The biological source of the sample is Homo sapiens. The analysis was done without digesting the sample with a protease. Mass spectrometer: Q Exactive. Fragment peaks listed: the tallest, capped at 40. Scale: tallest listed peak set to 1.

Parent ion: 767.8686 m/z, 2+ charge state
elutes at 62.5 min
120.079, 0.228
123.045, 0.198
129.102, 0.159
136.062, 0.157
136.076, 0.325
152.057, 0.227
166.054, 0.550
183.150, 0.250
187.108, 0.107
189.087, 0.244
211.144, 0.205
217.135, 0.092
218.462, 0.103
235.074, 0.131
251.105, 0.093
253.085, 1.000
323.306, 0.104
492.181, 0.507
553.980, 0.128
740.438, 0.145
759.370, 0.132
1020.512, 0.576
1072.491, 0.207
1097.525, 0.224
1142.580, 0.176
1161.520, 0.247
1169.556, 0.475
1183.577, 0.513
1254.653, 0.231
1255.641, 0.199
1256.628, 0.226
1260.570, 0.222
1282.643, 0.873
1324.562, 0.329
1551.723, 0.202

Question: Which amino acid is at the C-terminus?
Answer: Methionine, symbol M.

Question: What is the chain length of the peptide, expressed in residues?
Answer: 12 residues.

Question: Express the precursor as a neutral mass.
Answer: Subtract 1.00728 from the m/z and multiply the result by 2: 1533.723 Da.

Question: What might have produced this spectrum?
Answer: LPYFDRLDYVSM[Oxidation]
Probability: 0.99

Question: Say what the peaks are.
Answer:
166.054  y(1)
253.085  y(2)
1161.520  y(9)
211.144  b(2)
1020.512  b(8)
1183.577  b(9)
1282.643  b(10)
189.087  y(2)-CH4SO
235.074  y(2)-H2O
1097.525  y(9)-CH4SO
183.150  a(2)
1254.653  a(10)
187.108  int(VS)
120.079  F immonium
136.076  Y immonium

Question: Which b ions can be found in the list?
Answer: b2, b8, b9 and b10.

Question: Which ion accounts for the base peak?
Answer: Peak m/z 253.085 -> y(2): the last 2 residues (SM), charge 1+.

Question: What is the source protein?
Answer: NADH dehydrogenase [ubiquinone] iron-sulfur protein 2, mitochondrial (NDUFS2, O75306), residues 133 to 144.

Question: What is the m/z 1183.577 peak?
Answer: The m/z 1183.577 peak is b(9), meaning the first 9 residues (LPYFDRLDY), charge 1+.